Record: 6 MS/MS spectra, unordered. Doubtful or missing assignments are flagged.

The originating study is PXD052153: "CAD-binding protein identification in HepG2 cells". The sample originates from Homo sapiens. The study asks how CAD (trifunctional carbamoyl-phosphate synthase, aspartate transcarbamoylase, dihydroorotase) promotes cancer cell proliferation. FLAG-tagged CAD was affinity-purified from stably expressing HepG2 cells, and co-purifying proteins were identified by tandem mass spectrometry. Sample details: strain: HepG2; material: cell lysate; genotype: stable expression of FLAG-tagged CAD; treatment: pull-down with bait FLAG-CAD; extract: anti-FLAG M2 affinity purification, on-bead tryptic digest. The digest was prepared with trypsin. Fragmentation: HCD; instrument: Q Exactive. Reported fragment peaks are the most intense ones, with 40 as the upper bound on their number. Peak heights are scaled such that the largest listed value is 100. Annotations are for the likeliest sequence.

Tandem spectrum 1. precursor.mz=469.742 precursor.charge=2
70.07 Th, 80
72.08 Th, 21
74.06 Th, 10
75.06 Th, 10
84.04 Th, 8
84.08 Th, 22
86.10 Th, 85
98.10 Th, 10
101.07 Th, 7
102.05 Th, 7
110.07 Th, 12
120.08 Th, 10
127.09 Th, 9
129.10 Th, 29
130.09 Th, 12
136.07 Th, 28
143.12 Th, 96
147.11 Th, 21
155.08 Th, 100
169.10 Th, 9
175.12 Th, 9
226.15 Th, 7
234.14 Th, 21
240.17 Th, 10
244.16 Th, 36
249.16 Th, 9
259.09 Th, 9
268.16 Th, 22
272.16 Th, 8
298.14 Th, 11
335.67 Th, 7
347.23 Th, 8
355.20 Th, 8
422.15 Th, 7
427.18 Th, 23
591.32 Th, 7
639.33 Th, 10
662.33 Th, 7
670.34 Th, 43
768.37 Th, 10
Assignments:
| m/z | ion |
|---|---|
| 143.12 | a1 |
| 86.10 | immonium L/I |
| 129.10 | y1-H2O |
| 136.07 | immonium Y |
| 84.08 | immonium K-NH3 |
| 147.11 | y1 |
| 234.14 | y2 |
| 130.09 | y1-NH3 |
| 768.37 | y6 |
| 639.33 | y5 |
| 272.16 | a2 |
| 347.23 | y3 |
| 84.04 | immonium E-H2O |
| 102.05 | immonium E |
| 422.15 | internal-EEY |
Possible sequences:
- [Carbamidomethyl]-IEEYISK - leaning

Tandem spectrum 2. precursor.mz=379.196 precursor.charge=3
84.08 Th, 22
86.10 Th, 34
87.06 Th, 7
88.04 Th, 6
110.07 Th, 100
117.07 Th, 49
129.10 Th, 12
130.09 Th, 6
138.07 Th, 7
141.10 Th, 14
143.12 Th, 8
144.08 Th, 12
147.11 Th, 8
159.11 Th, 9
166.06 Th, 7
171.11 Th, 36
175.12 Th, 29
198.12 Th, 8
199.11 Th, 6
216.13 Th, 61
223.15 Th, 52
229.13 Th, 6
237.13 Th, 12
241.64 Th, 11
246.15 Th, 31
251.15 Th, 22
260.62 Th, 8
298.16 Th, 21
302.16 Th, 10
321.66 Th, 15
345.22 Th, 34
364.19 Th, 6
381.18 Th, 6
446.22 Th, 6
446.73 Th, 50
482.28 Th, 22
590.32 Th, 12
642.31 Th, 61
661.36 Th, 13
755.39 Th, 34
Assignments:
| m/z | ion |
|---|---|
| 110.07 | immonium H |
| 642.31 | y5 |
| 216.13 | a2 |
| 223.15 | internal-HI-CO |
| 446.73 | y7++ |
| 117.07 | a1 |
| 171.11 | internal-VA |
| 345.22 | y3 |
| 86.10 | immonium L/I |
| 755.39 | y6 |
| 246.15 | y2 |
| 175.12 | y1 |
| 251.15 | internal-HI |
| 482.28 | y4 |
| 298.16 | y7+++ |
| 321.66 | y5++ |
| 237.13 | internal-VH |
| 241.64 | y4++ |
| 143.12 | internal-VA-CO |
| 381.18 | b3 |
| 229.13 | y2-NH3 |
Possible sequences:
- [Carbamidomethyl]-SVHIC[Carbamidomethyl]HVAR - leaning

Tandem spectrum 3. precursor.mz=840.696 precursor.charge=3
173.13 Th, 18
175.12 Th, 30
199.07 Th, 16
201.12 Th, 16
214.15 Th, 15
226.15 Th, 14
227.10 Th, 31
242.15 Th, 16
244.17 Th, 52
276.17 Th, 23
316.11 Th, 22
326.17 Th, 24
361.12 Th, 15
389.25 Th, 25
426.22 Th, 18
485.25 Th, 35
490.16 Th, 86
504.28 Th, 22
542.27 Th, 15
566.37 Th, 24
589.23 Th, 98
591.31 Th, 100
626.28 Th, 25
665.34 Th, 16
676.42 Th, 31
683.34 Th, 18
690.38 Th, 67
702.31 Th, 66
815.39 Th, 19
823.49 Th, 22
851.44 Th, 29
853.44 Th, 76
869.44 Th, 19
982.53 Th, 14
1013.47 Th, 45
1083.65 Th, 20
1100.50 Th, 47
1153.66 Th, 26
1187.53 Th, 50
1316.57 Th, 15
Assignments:
| m/z | ion |
|---|---|
| 591.31 | y5 |
| 589.23 | b5 |
| 490.16 | b4 |
| 853.44 | y7 |
| 690.38 | y6 |
| 702.31 | b6 |
| 1187.53 | y10 |
| 1100.50 | y9 |
| 1013.47 | y8 |
| 175.12 | y1 |
| 389.25 | y3 |
| 276.17 | y2 |
| 504.28 | y4 |
| 815.39 | b7 |
| 1316.57 | y11 |
Possible sequences:
- [Carbamidomethyl]-DGEMVLLDGGC[Carbamidomethyl]ESSC[Carbamidomethyl]YVSDITR - tentative
- DGE[Carbamidomethyl]MVLLDGGC[Carbamidomethyl]ESSC[Carbamidomethyl]YVSDITR - doubtful
- D[Carbamidomethyl]GEMVLLDGGC[Carbamidomethyl]ESSC[Carbamidomethyl]YVSDITR - doubtful
- DGEM[Carbamidomethyl]VLLDGGC[Carbamidomethyl]ESSC[Carbamidomethyl]YVSDITR - doubtful
Same sequence; the site is what is uncertain.

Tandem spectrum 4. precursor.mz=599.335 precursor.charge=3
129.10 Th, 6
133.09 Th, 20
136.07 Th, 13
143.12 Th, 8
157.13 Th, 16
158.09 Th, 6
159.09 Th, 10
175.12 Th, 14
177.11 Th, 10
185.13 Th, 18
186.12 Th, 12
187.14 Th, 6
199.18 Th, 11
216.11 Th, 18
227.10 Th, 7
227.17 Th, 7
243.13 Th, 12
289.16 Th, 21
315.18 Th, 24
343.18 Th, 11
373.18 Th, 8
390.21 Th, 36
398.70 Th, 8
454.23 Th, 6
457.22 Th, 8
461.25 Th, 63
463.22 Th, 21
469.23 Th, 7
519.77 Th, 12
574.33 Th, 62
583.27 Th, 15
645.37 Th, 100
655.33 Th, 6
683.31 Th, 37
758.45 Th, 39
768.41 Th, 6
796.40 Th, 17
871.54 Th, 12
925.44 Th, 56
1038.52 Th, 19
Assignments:
| m/z | ion |
|---|---|
| 645.37 | y7 |
| 461.25 | y5 |
| 574.33 | y6 |
| 925.44 | b8 |
| 758.45 | y8 |
| 683.31 | b6 |
| 390.21 | y4 |
| 315.18 | a2 |
| 289.16 | y3 |
| 1038.52 | b9 |
| 216.11 | a1 |
| 185.13 | internal-IA |
| 796.40 | b7 |
| 157.13 | internal-IA-CO |
| 175.12 | y1 |
| 243.13 | internal-EI |
| 871.54 | y9 |
| 343.18 | b2 |
| 199.18 | internal-LI-CO |
| 159.09 | immonium W |
| 373.18 | y4-NH3 |
| 457.22 | b4 |
| 469.23 | internal-PEIE |
| 227.10 | internal-PE |
| 227.17 | internal-LI |
| 158.09 | y1-NH3 |
Possible sequences:
- [Carbamidomethyl]-WVGGPEIELIAIATGGR - doubtful

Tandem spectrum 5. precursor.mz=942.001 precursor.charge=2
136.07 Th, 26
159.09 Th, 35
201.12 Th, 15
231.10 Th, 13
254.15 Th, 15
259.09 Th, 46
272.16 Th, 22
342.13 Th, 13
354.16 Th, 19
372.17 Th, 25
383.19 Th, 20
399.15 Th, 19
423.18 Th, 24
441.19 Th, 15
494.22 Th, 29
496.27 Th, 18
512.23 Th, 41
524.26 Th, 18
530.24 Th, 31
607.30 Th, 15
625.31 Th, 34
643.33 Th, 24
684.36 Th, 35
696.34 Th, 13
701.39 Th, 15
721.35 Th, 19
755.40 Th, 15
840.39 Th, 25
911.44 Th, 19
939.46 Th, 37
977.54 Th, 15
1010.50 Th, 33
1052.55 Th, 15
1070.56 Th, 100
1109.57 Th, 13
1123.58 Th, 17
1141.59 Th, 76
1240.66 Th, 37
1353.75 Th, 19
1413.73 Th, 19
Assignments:
| m/z | ion |
|---|---|
| 1070.56 | y10 |
| 1141.59 | y11 |
| 259.09 | b2 |
| 512.23 | b5-H2O |
| 1240.66 | y12 |
| 684.36 | y6 |
| 625.31 | b6-H2O |
| 530.24 | b5 |
| 372.17 | b3 |
| 643.33 | b6 |
| 272.16 | internal-LSA |
| 1353.75 | y13 |
| 354.16 | b3-H2O |
| 524.26 | internal-PAFAH |
| 1123.58 | y11-H2O |
| 254.15 | internal-LSA-H2O |
| 755.40 | y7 |
| 201.12 | internal-LS |
| 441.19 | b4-H2O |
| 1052.55 | y10-H2O |
| 231.10 | a2 |
Possible sequences:
- EELSALVAPAFAHTSQVL - fairly confident
PTMs: none | Peptide ends: one end was not made by the enzyme

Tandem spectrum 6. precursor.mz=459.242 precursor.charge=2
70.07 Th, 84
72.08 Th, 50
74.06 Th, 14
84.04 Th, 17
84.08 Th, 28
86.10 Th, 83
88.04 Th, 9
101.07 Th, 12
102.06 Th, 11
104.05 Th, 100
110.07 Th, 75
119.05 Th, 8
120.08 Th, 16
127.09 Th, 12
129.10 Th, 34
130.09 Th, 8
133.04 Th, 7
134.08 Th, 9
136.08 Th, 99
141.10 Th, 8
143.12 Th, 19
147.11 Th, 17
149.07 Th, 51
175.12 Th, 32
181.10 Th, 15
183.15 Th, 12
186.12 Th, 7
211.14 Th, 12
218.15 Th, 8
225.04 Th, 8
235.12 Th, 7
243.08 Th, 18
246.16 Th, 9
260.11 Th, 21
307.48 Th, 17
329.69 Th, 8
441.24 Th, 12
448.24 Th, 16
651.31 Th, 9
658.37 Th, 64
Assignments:
| m/z | ion |
|---|---|
| 104.05 | immonium M |
| 70.07 | immonium P |
| 86.10 | immonium L/I |
| 658.37 | y6 |
| 129.10 | y1-H2O |
| 84.08 | immonium K-NH3 |
| 260.11 | b2 |
| 243.08 | b2-NH3 |
| 147.11 | y1 |
| 84.04 | immonium E-H2O |
| 448.24 | y4 |
| 74.06 | immonium T |
| 101.07 | immonium Q |
| 183.15 | internal-PL-CO |
| 441.24 | internal-PLTE |
| 211.14 | internal-PL |
| 102.06 | immonium E |
| 130.09 | y1-NH3 |
| 218.15 | y2 |
| 329.69 | y6++ |
Possible sequences:
- MQPLTEAK - fairly confident
PTMs: none | Peptide ends: one end was not made by the enzyme